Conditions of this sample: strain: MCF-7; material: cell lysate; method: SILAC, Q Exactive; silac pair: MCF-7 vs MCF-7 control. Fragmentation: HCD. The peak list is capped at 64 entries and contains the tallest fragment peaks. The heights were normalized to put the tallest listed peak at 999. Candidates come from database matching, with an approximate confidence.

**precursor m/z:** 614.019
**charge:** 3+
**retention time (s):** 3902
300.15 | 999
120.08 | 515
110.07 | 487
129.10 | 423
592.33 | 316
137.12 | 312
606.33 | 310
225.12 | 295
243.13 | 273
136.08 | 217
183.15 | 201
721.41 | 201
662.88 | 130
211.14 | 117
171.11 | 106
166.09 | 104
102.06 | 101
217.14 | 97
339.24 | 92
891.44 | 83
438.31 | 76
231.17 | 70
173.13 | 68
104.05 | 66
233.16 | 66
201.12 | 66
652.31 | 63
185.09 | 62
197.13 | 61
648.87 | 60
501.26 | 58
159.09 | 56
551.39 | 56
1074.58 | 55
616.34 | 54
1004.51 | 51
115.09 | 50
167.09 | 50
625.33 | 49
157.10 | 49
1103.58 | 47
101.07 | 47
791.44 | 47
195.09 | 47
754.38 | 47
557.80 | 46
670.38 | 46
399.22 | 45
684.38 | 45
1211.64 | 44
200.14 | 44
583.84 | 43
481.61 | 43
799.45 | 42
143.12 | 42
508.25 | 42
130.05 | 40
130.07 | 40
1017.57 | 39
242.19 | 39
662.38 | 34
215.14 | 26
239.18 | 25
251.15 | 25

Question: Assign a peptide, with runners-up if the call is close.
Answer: [Acetyl]-SIGVPIKVLHEAEGHIV
Match confidence: firm
Other candidates: none

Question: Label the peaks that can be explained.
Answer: 231.17 y2, 625.33 y6, 754.38 y7, 891.44 y8, 1004.51 y9, 1103.58 y10, 616.34 y11 2+, 721.41 y13 2+, 799.45 y15 2+, 130.05 b1, 243.13 b2, 300.15 b3, 399.22 b4, 225.12 b2-H2O, 102.06 a1, 215.14 a2, 339.24 int(PIK), 438.31 int(VPIK), 551.39 int(PIKVL), 110.07 Imm-H

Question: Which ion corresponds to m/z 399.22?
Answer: The ion b4 gives the peak at m/z 399.22; it corresponds to the first 4 residues (SIGV), charge 1+.

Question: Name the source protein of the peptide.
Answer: Small nuclear ribonucleoprotein Sm D3 (SNRPD3, P62318), residues 2 to 18.

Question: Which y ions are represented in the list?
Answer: y2, y6, y7, y8, y9, y10, y11, y13 and y15.

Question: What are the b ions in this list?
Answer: b1, b2, b3 and b4.